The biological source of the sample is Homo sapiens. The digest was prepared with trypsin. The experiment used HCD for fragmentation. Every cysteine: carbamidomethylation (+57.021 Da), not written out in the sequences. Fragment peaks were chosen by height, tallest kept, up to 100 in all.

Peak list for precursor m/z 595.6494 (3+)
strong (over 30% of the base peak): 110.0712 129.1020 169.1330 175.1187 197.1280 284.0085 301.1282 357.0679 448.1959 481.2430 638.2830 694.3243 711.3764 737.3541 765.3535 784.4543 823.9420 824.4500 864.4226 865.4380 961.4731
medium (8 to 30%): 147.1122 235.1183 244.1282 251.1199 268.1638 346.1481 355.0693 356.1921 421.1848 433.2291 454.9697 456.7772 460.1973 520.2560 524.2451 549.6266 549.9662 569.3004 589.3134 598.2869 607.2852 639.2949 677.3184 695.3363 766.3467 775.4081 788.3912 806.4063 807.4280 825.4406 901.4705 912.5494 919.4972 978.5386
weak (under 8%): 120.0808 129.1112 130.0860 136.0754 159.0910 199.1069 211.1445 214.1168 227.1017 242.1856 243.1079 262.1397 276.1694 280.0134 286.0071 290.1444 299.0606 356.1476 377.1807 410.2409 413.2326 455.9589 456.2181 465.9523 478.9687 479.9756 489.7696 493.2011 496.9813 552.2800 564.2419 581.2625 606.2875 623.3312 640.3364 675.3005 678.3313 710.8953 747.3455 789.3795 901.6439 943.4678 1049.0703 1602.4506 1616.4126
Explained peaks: y1 at 175.1187 | int. PVA at 268.1638 | y2 at 290.1444 | b3 at 356.1921 | y3 at 421.1848 | int. NQNV at 456.2181 | y9++ at 481.2430 | y4 at 520.2560 | b5-NH3 at 552.2800 | b5 at 569.3004 | y5 at 607.2852 | b6 at 640.3364 | b7 at 711.3764 | y7-H2O at 747.3455 | y7 at 765.3535 | b8-NH3 at 807.4280 | y8 at 864.4226 | y9-H2O at 943.4678 | y9 at 961.4731
Best match: INQNVAALPVASSVMDR (99%)
Mods: none
Mass error: +0.7 ppm
Share of listed intensity explained: 26%
Backbone bonds with an ion: 12 of 16
Protein: Dual E2 ubiquitin-conjugating enzyme/E3 ubiquitin-protein ligase BIRC6 (BIRC6, Q9NR09)
Protein positions: 242-258
Neutral mass: 1783.926 Da
Order not shown by the fragments: I1-Q3, N4-V5, A11-S12